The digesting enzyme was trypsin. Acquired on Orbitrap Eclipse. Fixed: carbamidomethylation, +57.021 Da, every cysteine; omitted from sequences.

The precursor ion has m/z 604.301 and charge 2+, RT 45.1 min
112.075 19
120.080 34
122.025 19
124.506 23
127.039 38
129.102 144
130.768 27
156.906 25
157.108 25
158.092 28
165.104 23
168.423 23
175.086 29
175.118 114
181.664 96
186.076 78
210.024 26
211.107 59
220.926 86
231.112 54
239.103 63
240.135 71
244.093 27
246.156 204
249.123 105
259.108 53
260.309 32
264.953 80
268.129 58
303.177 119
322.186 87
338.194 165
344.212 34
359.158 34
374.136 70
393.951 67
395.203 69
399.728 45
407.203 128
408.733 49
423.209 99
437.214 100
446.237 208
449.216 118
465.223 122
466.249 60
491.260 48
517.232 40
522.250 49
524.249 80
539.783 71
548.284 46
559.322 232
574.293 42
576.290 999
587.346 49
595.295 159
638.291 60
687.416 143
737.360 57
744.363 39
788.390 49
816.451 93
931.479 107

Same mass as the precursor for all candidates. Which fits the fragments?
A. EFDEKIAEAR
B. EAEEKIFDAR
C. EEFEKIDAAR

A fits best. Matches (b and y ions) = 11 for A, 3 for B and 3 for C.

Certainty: 0.99
Annotation: y1 = 175.118; y2 = 246.156; y4 = 446.237; y5 = 559.322; y6 = 687.416; y6^2+ = 344.212; y7 = 816.451; y7^2+ = 408.733; y8 = 931.479; y8^2+ = 466.249; y9^2+ = 539.783; y1-H2O = 157.108; y1-NH3 = 158.092; y7-H2O^2+ = 399.728; b2-H2O = 259.108; b3-H2O = 374.136; b6-H2O = 744.363; a2 = 249.123; parent-H2O^2+ = 595.295; imm(F) = 120.080